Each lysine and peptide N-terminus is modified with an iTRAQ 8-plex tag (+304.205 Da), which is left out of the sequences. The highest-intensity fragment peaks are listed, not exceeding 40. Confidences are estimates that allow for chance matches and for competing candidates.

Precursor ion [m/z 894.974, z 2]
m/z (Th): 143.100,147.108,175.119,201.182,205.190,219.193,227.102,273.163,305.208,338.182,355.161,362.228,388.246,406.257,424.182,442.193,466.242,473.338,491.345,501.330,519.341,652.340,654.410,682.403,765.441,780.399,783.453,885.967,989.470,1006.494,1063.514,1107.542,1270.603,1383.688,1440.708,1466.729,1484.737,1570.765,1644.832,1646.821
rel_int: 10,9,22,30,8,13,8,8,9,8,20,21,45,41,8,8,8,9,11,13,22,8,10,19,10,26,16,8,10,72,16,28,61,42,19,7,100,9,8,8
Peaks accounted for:
1006.494 → y8
1270.603 → y10
1383.688 → y11
406.257 → b1
1107.542 → y9
780.399 → y6
519.341 → b2
175.119 → y1
355.161 → PEQ internal
682.403 → b3
783.453 → b4
501.330 → b2-H2O
491.345 → a2
765.441 → b4-H2O
989.470 → y8-NH3
654.410 → a3
442.193 → PEQS internal
466.242 → y3
652.340 → y5
885.967 → p-H2O^2
227.102 → PE internal
338.182 → y2
Assignment: TIYTPEQSVQYR
Certainty: 99%
Elemental formula: C73[13C]7H125N20[15N]O25; Bond coverage: 9 of 11; Precursor neutral mass: 1787.933 Da; Stretches of unproven order: P5-E6, S8-V9

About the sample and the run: Organism: Bos taurus. The study examines how infection with the liver fluke Fasciola gigantica changes the serum proteome of water buffaloes, in search of diagnostic biomarkers. Infected and mock-infected buffaloes were sampled at 3, 42 and 70 days post-infection, and pooled serum samples were compared by iTRAQ 8-plex labelling. Selected proteins were then validated by PRM. Serum depleted of abundant proteins (ProteoMiner), trypsin digested, iTRAQ 8-plex labelled, pooled, high-pH reversed-phase fractionated; nanoLC C18 on Orbitrap Fusion Lumos, positive DDA. Sample details: material: serum; extract: abundant protein depletion (ProteoMiner), tryptic peptides. Protease for the digest: trypsin. Frag. method: HCD.